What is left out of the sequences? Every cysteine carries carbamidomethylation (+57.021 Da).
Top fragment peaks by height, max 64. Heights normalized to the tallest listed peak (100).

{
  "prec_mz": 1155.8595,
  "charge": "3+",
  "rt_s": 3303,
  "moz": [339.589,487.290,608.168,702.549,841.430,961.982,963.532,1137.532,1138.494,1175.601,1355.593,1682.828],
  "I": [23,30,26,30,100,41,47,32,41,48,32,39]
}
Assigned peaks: 487.290 y4 | 963.532 y8 | 1175.601 y10 | 841.430 y15²⁺ | 961.982 y18²⁺
Ranking:
#1 YSSSVSEQDSGLDGMPGSPPPSQPDPEHLDKPK, probability 60%

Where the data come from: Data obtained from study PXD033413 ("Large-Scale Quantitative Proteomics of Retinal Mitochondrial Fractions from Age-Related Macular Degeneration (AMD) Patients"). The biological material was derived from Homo sapiens. Experimental condition: material: retinal pigment epithelium, organelle-enriched fraction; clinical group: early AMD (Minnesota Grading System stage 2). Protein cleavage by trypsin. The instrument was Orbitrap Fusion Lumos.